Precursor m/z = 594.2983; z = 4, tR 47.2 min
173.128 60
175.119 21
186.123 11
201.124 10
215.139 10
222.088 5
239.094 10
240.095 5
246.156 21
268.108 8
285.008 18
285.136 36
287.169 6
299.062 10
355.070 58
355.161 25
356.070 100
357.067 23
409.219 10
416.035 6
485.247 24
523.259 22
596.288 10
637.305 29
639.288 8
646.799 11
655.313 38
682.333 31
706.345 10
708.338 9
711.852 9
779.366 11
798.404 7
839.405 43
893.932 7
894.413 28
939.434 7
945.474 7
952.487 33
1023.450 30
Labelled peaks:
- y1 +R, 175.119
- y2 +A, 246.156
- y3 +Y, 409.219
- y4 +N, 523.259
- y5 +N, 637.305
- y6 +A, 708.338
- y8 +DA, 894.413
- y9 +E, 1023.450
- y12²⁺ +TGK, 655.313
- y13²⁺ +I, 711.852
- y17²⁺, 945.474
- b2 +SL, 201.124
- b4 +FH, 485.247
- b7 +PEQ, 839.405
- b8 +L, 952.487
- b14²⁺, 798.404
- y12-NH3²⁺, 646.799
- a2, 173.128
- internal-GK, 186.123
- internal-IT, 215.139
- internal-FH, 285.136
- internal-TGK, 287.169
- internal-PEQ, 355.161
Proposed sequence: SLFHPEQLITGKEDAANNYAR
Match confidence: almost certain
Calculated monoisotopic mass: 2373.1713 Da; Mass error: -3.0 ppm; Explained intensity: 60%; Cleavages seen: 14 of 20; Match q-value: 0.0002; Residues the ladder does not order: S1-L2, F3-H4, P5-Q7, T10-K12

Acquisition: Sample origin: Xenopus laevis. Proteins were digested with trypsin. Spectra from Q Exactive Plus.